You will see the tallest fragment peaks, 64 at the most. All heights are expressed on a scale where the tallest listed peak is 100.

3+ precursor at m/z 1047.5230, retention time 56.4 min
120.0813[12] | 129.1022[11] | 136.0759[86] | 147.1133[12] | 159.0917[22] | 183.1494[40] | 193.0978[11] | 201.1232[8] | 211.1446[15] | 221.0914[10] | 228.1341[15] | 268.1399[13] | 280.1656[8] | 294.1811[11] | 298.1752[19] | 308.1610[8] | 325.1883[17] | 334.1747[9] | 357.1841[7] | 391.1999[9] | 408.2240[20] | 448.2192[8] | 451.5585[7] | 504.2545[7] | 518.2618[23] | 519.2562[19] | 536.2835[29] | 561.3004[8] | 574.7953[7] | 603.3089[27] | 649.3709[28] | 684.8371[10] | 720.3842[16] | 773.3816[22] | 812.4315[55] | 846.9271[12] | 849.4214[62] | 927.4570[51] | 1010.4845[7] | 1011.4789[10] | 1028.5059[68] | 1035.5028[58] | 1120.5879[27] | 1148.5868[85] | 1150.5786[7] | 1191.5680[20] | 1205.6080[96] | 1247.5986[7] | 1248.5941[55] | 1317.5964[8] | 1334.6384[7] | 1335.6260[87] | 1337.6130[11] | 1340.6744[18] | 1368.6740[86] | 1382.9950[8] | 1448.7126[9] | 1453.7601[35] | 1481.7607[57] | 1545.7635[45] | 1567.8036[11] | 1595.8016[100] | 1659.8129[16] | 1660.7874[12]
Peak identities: y(1) = 147.11, y(2) = 294.18, y(12) = 1448.71, y(13) = 1545.76, y(13)++ = 773.38, y(14) = 1659.81, b(2) = 268.14, b(7) = 720.38, b(8) = 849.42, b(9) = 1035.50, b(9)++ = 518.26, b(10) = 1148.59, b(10)++ = 574.80, b(11) = 1205.61, b(11)++ = 603.31, b(12) = 1368.67, b(12)++ = 684.84, b(13) = 1481.76, b(14) = 1595.80, b(15)++ = 846.93, y(1)-H2O = 129.10, a(10) = 1120.59, a(12) = 1340.67, a(13) = 1453.76, a(14) = 1567.80, int(GY-CO) = 193.10, int(GY) = 221.09, int(IN) = 228.13, int(INP) = 325.19, int(IGY) = 334.17, int(YIN) = 391.20, int(GYIN) = 448.22, int(NEKF) = 519.26, imm(F) = 120.08, imm(Y) = 136.08, imm(W) = 159.09
Call: [Gln->pyro-Glu]-QRPGQGLEWIGYINPGNGYTKYNEKFK
How sure: probable
PTMs: cyclisation to pyroglutamate on the N-terminus | Molecular formula: C145H210N38O41 | Mass error: -1.4 ppm | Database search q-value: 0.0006 | Precursor neutral mass: 3139.547 Da

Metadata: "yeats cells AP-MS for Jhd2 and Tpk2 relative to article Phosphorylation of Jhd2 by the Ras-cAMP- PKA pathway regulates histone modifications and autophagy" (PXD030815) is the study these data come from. The sample analysed here came from Saccharomyces cerevisiae. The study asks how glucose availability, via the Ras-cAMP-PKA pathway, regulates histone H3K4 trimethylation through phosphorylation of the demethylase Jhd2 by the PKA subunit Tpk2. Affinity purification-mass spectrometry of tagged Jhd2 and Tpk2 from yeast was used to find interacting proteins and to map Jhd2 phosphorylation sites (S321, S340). Sample conditions: material: affinity-purified protein complexes from cell lysate; medium: YPD rich medium; time: grown to OD600 1.0; extract: anti-FLAG or IgG bead affinity purification, on-bead trypsin digest. Protein cleavage by trypsin. Acquisition: HCD on Q Exactive HF.